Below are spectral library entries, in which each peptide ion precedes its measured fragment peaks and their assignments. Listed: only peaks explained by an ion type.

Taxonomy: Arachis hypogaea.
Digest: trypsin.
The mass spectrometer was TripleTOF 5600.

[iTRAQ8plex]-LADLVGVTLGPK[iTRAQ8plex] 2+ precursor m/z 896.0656
productMz=418.296 y=49 ion=b1
productMz=451.311 y=17 ion=y1
productMz=489.327 y=13 ion=b2
productMz=548.370 y=18 ion=y2
productMz=604.357 y=54 ion=b3
productMz=605.382 y=25 ion=y3
productMz=717.439 y=35 ion=b4
productMz=718.467 y=10 ion=y4
productMz=816.497 y=15 ion=b5
productMz=819.536 y=12 ion=y5
productMz=873.547 y=12 ion=b6
productMz=972.603 y=11 ion=b7
productMz=975.598 y=10 ion=y7
productMz=1074.687 y=10 ion=y8
productMz=1373.854 y=9 ion=y11
productMz=1791.116 y=100 ion=precursor
Assignment confidence: 99%

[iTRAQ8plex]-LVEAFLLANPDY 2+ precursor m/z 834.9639
productMz=136.074 y=15 ion=Y immonium
productMz=213.086 y=47 ion=internal PD
productMz=297.106 y=15 ion=y2
productMz=305.211 y=21 ion=cleaved tag
productMz=394.161 y=100 ion=y3
productMz=418.295 y=33 ion=b1
productMz=646.395 y=18 ion=b3
productMz=717.443 y=40 ion=b4
productMz=826.453 y=11 ion=precursor-NH3++
productMz=864.505 y=83 ion=b5
productMz=977.594 y=44 ion=b6
productMz=1090.675 y=23 ion=b7
productMz=1161.710 y=25 ion=b8
productMz=1275.752 y=29 ion=b9
Assignment confidence: 99%